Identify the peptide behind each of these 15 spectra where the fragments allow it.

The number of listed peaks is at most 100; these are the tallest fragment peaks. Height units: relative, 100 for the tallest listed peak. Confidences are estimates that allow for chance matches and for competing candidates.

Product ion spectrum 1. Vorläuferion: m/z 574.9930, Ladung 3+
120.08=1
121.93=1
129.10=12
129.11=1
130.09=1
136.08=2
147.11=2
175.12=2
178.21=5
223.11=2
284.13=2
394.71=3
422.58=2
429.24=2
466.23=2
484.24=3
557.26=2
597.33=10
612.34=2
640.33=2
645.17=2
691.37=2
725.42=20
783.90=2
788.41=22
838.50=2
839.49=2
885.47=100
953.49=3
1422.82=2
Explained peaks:
mz,ion
129.10,y1-H2O
130.09,y1-NH3
147.11,y1
284.13,internal-PAN[Deamidated]
394.71,y7++
484.24,internal-PAN[Deamidated]SL
597.33,internal-PAN[Deamidated]SLI
612.34,b6
691.37,y6
725.42,b7
788.41,y7
838.50,b8
885.47,y8
Candidates, best first:
1. IKPAN[Deamidated]SLIPPLNETSK [more likely than not, 80%]

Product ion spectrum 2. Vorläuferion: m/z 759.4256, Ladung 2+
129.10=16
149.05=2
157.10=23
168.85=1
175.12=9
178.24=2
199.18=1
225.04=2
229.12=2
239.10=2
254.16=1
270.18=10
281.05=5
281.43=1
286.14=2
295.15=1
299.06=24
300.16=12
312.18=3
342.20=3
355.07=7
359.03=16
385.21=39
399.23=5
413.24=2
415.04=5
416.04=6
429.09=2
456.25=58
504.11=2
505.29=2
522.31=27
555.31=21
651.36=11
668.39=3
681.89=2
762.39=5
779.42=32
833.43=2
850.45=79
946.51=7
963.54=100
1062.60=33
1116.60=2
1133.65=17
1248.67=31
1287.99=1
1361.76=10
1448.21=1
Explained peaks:
mz,ion
129.10,a1
157.10,b1
175.12,y1
229.12,internal-LD
270.18,b2
286.14,internal-DAV
295.15,y2-NH3
300.16,internal-LDA
312.18,y2
385.21,b3
399.23,internal-LDAV
456.25,b4
505.29,y4-NH3
522.31,y4
555.31,b5
668.39,b6
762.39,y6-NH3
779.42,y6
833.43,y7-NH3
850.45,y7
946.51,y8-NH3
963.54,y8
1062.60,y9
1133.65,y10
1248.67,y11
1361.76,y12
Candidates, best first:
1. [Carbamyl]-ILDAVIAQEPLHR [highly likely, 90%]
Modified residues: carbamylation on the N-terminus | Precursor error: +0.3 ppm | Intensity explained: 84% | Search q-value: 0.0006 | Order not fixed by the main ion series: Q8-E9, P10-L11

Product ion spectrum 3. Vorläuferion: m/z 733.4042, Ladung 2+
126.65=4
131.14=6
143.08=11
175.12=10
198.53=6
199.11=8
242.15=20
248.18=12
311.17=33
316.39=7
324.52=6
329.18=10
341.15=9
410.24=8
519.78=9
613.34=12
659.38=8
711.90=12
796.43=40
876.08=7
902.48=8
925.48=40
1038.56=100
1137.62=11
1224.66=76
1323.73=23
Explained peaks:
mz,ion
143.08,b1
175.12,y1
242.15,b2
311.17,b3-H2O
329.18,b3
410.24,b4-H2O
519.78,y8++
659.38,y5
796.43,y6
925.48,y7
1038.56,y8
1137.62,y9
1224.66,y10
1323.73,y11
Candidates, best first:
1. [Carbamyl]-VVSVLEHELIER [more likely than not, 70%]

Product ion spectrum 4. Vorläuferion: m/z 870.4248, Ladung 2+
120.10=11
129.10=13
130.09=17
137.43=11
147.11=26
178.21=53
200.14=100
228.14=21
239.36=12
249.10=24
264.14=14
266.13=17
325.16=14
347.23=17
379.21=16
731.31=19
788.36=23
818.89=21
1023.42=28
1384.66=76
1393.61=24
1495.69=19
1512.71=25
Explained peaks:
mz,ion
129.10,y1-H2O
130.09,y1-NH3
147.11,y1
200.14,a2
228.14,b2
347.23,y3
1023.42,b9
1384.66,y12
1393.61,b12
1495.69,y13-NH3
1512.71,y13
Candidates, best first:
1. NIQSDSEQVQLESIK + a sodium ion in place of a proton (+21.982 Da) (site open) [about even, 40%]

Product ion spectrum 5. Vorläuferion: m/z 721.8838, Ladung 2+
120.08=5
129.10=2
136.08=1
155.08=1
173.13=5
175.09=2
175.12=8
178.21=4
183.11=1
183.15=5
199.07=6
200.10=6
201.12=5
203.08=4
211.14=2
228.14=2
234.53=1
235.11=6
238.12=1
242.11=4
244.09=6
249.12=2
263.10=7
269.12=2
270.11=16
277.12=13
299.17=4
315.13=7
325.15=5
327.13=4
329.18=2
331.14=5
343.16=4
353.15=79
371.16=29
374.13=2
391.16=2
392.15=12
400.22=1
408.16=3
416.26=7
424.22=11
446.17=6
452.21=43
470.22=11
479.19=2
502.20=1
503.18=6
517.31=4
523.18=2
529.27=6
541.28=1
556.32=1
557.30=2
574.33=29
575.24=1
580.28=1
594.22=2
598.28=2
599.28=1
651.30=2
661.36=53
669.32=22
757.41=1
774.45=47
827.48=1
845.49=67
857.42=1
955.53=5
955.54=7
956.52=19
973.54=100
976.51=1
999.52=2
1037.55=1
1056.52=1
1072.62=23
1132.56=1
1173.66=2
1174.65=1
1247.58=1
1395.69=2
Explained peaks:
mz,ion
173.13,internal-TV-CO
175.12,y1
183.11,internal-TV-H2O
199.07,b2
200.10,internal-QA
201.12,internal-TV
228.14,internal-VQ
242.11,a3
270.11,b3
299.17,internal-VQA
329.18,internal-TVQ
343.16,a4
353.15,b4-H2O
371.16,b4
400.22,internal-ATVQ
416.26,y4
452.21,b5-H2O
470.22,b5
517.31,y5
556.32,y6-H2O
557.30,y6-NH3
574.33,y6
580.28,b6-H2O
598.28,b6
651.30,b7-H2O
661.36,y7
669.32,b7
774.45,y8
827.48,y9-H2O
845.49,y9
955.53,y10-H2O
956.52,y10-NH3
973.54,y10
1072.62,y11
1173.66,y12
Candidates, best first:
1. TN[Ammonia-loss]ATVQALSGTGALR [more likely than not, 70%]

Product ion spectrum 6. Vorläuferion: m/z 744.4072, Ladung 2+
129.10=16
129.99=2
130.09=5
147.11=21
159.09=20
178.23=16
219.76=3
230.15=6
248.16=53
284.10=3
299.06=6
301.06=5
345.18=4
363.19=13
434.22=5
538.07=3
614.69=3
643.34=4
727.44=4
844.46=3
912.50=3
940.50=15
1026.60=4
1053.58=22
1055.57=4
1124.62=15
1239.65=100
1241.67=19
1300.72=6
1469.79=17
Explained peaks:
mz,ion
129.10,y1-H2O
130.09,y1-NH3
147.11,y1
159.09,imm. W
230.15,y2-H2O
248.16,y2
284.10,b2-NH3
345.18,y3-H2O
363.19,y3
434.22,y4
643.34,b5
912.50,a8
940.50,b8
1053.58,b9
1124.62,b10
1239.65,b11
1300.72,y12
Candidates, best first:
1. WNVSRPSLLADTK as its M+1 isotope [almost certain, 99%]
Modified residues: none | Intensity explained: 78% | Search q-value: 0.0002 | Order not fixed by the main ion series: N2-R5, P6-L8

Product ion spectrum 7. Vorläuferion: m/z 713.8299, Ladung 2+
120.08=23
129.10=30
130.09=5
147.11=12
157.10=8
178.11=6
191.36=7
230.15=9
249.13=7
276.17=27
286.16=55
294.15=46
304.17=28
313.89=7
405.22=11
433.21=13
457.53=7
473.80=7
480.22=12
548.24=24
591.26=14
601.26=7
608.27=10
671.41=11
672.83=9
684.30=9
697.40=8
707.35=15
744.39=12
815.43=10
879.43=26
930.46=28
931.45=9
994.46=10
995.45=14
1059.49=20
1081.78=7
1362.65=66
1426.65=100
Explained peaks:
mz,ion
120.08,imm. F
129.10,a1
130.09,y1-NH3
147.11,y1
157.10,b1
230.15,y2-CH4SO
276.17,a2
286.16,b2-H2O
294.15,y2
304.17,b2
405.22,a3
433.21,b3
480.22,y4
548.24,b4
591.26,y5-NH3
601.26,b5-H2O
608.27,y5
707.35,y6
744.39,y7-CH4SO
815.43,y8-CH4SO
879.43,y8
930.46,y9-CH4SO
994.46,y9
1426.65,prec
Candidates, best first:
1. [Formyl]-KFEDATVQADM[Oxidation]K [highly likely, 90%]
Modified residues: formylation on the N-terminus and oxidation on M11 | Precursor error: +0.5 ppm | Intensity explained: 73% | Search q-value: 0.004 | Order not fixed by the main ion series: A5-T6, A9-D10

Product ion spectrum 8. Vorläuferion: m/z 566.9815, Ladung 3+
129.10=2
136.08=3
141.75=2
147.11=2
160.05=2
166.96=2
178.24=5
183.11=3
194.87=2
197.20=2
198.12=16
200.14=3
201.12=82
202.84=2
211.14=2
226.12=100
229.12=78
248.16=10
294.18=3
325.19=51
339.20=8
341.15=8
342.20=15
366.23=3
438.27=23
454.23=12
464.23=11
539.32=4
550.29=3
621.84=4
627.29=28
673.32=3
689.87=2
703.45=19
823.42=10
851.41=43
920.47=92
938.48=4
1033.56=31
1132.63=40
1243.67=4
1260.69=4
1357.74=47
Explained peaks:
mz,ion
129.10,y1-H2O
136.08,imm. Y
147.11,y1
198.12,internal-PQ-CO
201.12,a2
211.14,internal-LP
226.12,internal-PQ
229.12,b2
248.16,y2
294.18,internal-LPT[Dehydrated]
325.19,internal-PQV
339.20,internal-LPQ
342.20,b3
438.27,internal-LPQV
464.23,y4
550.29,b5-NH3
621.84,y11-H2O++
627.29,y5
673.32,internal-PT[Dehydrated]IYSE
823.42,y7
920.47,y8
1033.56,y9
1132.63,y10
1243.67,y11-NH3
1260.69,y11
1357.74,y12
Candidates, best first:
1. DLLPQVLPT[Dehydrated]IYSETK [highly likely, 85%]
Modified residues: dehydration on T9 | Precursor error: -0.8 ppm | Intensity explained: 85% | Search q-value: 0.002 | Order not fixed by the main ion series: D1-L2, T9-I10, S12-E13

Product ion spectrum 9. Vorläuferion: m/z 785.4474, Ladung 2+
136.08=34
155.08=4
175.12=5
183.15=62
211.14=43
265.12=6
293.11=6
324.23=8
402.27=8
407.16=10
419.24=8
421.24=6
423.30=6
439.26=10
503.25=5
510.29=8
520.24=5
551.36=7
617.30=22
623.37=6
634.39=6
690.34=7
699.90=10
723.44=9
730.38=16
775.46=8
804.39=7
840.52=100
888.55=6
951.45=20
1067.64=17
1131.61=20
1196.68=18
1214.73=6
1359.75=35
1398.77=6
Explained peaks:
mz,ion
136.08,imm. Y
183.15,a2
211.14,b2
265.12,internal-YE-CO
293.11,internal-YE
324.23,internal-IPL
402.27,y4
407.16,internal-YEN
439.26,internal-PLID
503.25,b4
510.29,internal-PLIDA
520.24,internal-IYEN
617.30,b5
730.38,b6
840.52,y8
1067.64,y10
1196.68,y11
1359.75,y12
Candidates, best first:
1. PIYENIPLIDAIAK [highly likely, 90%]
Modified residues: none | Precursor error: -0.7 ppm | Intensity explained: 74% | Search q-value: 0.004 | Source protein: Uncharacterized protein LOC113494126 isoform X1 (LOC113494126, A0A7E5VIJ3) | Order not fixed by the main ion series: P1-I2, P7-D10, A11-K14

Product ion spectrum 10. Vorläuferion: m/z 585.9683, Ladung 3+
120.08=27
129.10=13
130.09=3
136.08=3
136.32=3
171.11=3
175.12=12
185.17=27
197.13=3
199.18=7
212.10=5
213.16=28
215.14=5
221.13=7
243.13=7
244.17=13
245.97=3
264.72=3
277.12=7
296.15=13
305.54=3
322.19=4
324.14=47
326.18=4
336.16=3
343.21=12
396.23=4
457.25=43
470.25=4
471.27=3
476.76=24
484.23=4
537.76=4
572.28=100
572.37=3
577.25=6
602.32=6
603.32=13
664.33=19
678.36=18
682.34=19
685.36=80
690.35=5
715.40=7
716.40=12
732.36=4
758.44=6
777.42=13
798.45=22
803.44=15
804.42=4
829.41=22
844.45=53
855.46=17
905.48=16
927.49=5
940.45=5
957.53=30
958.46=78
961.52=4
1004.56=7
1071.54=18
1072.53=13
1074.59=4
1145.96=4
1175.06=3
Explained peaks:
mz,ion
120.08,imm. F
175.12,y1
212.10,internal-NP
215.14,internal-EI-CO
243.13,internal-EI
277.12,internal-FE
326.18,y3-NH3
343.21,y3
457.25,y4
572.28,y5
664.33,b6-H2O
682.34,b6
685.36,y6
798.45,y7
829.41,b7
927.49,y8
940.45,b8-H2O
958.46,b8
1071.54,b9
Candidates, best first:
1. KEPEPTFEILN[Deamidated]NPAR [almost certain, 98%]
Modified residues: deamidation on N11 | Precursor error: -0.5 ppm | Intensity explained: 50% | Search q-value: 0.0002 | Source protein: 26S proteasome non-ATPase regulatory subunit 1 (LOC118267453, A0A2H1W0Q6) | Order not fixed by the main ion series: K1-T6, P13-A14

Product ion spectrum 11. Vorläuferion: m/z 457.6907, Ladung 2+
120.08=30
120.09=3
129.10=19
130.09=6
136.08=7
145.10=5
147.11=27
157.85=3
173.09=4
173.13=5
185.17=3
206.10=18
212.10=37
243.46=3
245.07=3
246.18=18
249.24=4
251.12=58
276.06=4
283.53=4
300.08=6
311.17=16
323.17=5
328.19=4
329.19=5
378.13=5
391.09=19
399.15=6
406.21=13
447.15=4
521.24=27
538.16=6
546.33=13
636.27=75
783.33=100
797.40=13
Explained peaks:
mz,ion
120.08,imm. F
129.10,y1-H2O
130.09,y1-NH3
147.11,y1
246.18,y2
251.12,a2
276.06,internal-N[Deamidated]C[Carbamidomethyl]
378.13,internal-FDN[Deamidated]
391.09,internal-DN[Deamidated]C[Carbamidomethyl]
406.21,y3
521.24,y4
538.16,internal-FDN[Deamidated]C[Carbamidomethyl]
636.27,y5
783.33,y6
Candidates, best first:
1. MFDN[Deamidated]C[Carbamidomethyl]VK [almost certain, 99%]
Modified residues: deamidation on N4 and carbamidomethylation on C5 | Precursor error: -0.6 ppm | Intensity explained: 71% | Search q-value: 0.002 | Order not fixed by the main ion series: none

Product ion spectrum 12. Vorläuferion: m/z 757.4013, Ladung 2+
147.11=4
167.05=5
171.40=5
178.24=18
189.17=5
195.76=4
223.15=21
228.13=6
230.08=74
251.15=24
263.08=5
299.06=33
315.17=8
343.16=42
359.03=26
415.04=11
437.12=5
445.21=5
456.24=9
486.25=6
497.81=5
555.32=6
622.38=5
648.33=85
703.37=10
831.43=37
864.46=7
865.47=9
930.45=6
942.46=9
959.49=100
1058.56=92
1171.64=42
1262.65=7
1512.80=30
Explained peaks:
mz,ion
147.11,y1
228.13,internal-NL
230.08,b2
315.17,a3
343.16,b3
456.24,b4
555.32,b5
703.37,y6
831.43,y7
864.46,b8-H2O
942.46,y8-NH3
959.49,y8
1058.56,y9
1171.64,y10
Candidates, best first:
1. N[Deamidated]NLLVQQAEEARK [about even, 55%]
2. NN[Deamidated]LLVQQAEEARK [about even, 40%]

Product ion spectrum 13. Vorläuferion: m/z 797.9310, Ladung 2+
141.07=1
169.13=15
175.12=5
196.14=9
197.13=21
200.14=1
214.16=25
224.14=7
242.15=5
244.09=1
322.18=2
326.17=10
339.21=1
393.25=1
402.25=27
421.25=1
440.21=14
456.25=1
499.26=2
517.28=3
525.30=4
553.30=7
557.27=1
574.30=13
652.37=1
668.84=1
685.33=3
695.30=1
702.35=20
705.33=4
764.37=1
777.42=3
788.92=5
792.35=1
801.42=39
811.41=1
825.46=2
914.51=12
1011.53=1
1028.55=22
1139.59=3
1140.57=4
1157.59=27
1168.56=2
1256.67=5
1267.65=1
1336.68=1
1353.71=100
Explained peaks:
mz,ion
169.13,internal-PV-CO
175.12,y1
197.13,internal-PV
214.16,a2
224.14,b2-H2O
242.15,b2
244.09,internal-EN
322.18,b3-NH3
326.17,internal-PVE
339.21,b3
402.25,y3
421.25,b4-NH3
440.21,internal-PVEN
456.25,internal-VENI
499.26,y4-H2O
517.28,y4
553.30,internal-PVENI
557.27,y5-NH3
574.30,y5
652.37,internal-PVENIV
668.84,y12-NH3++
685.33,y6-NH3
702.35,y6
777.42,b7-NH3
788.92,prec-H2O++
801.42,y7
914.51,y8
1011.53,y9-NH3
1028.55,y9
1139.59,y10-H2O
1140.57,y10-NH3
1157.59,y10
1256.67,y11
1336.68,y12-NH3
1353.71,y12
Candidates, best first:
1. QLPVENIVQGN[Deamidated]NLR [highly likely, 95%]
Modified residues: deamidation on N11 | Precursor error: -0.0 ppm | Intensity explained: 93% | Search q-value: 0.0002 | Source protein: Piwi-like protein Siwi (LOC113497222, A0A7E5VWI4) | Order not fixed by the main ion series: Q1-L2, N12-L13

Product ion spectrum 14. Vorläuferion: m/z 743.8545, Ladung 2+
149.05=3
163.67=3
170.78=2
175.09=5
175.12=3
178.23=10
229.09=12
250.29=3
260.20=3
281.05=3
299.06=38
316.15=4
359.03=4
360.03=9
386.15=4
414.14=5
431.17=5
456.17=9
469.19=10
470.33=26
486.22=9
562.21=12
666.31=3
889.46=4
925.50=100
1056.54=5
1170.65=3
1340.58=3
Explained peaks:
mz,ion
175.09,a2
229.09,internal-NN
260.20,y2
414.14,b4-NH3
431.17,b4
456.17,internal-PNN[Deamidated]E
470.33,y4
562.21,b5
666.31,internal-PNN[Deamidated]EPI
925.50,y8
1056.54,y9
Candidates, best first:
1. MANNMPNN[Deamidated]EPILK [about even, 45%]
2. MANNMPN[Deamidated]NEPILK [about even, 40%]
Source protein: Eukaryotic translation initiation factor 4 gamma 3 isoform X1 (LOC113495640, A0A7E5VPR5)

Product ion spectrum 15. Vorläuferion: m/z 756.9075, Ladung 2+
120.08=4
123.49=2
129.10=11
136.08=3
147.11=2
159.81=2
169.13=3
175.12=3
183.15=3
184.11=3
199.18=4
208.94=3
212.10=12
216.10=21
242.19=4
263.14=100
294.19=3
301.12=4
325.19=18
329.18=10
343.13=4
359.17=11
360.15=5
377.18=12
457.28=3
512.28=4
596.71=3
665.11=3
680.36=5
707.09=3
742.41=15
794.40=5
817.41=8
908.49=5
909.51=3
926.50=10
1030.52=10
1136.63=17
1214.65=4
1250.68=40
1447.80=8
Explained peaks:
mz,ion
120.08,imm. F
184.11,internal-NP-CO
212.10,internal-NP
216.10,b2
242.19,internal-LK
263.14,y2
325.19,internal-PIN
329.18,b3
359.17,y3-H2O
360.15,y3-NH3
377.18,y3
457.28,b4
512.28,b10++
742.41,b7
908.49,b9-H2O
926.50,b9
1136.63,b11
1250.68,b12
Candidates, best first:
1. TNLKPSTPSPINPF [almost certain, 99%]
Modified residues: none | Precursor error: +1.4 ppm | Intensity explained: 75% | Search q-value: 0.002 | Termini: one end was not made by the enzyme | Order not fixed by the main ion series: T1-N2, P5-T7, P8-S9, P13-F14

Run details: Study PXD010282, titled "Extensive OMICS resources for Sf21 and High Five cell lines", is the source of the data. Species in the dataset: Spodoptera frugiperda and Trichoplusia ni. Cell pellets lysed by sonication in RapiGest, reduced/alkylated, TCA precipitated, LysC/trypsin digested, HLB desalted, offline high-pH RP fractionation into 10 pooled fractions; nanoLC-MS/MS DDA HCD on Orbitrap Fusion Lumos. Protease for the digest: trypsin. Note that fragments of known charge are reported as if singly charged.